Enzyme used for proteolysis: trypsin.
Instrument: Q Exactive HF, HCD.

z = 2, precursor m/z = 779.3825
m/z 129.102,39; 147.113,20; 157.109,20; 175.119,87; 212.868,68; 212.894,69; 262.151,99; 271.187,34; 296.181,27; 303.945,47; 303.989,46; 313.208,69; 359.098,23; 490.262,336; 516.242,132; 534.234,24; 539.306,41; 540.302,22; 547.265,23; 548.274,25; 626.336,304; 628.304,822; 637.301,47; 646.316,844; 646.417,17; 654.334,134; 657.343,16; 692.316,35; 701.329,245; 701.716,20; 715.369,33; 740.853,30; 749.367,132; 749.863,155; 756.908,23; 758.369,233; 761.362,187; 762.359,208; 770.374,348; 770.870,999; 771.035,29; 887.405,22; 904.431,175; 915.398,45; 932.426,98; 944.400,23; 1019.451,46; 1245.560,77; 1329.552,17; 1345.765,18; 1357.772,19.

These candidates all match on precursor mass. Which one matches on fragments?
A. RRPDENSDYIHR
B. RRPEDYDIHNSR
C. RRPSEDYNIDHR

The answer is B. Matched b and y fragment ions: 7 for A, 12 for B and 9 for C.

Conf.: confident
Ion assignments:
ion	m/z
y1-H2O	157.109
y1	175.119
y2	262.151
b2-NH3	296.181
b2	313.208
b4	539.306
y5	626.336
b5-NH3	637.301
b5	654.334
b11(2+)	692.316
y11(2+)	701.329
parent-H2O(2+)	770.374
parent-NH3(2+)	770.870
y7-NH3	887.405
y7	904.431
b7-NH3	915.398
b7	932.426
y8	1019.451
y10	1245.560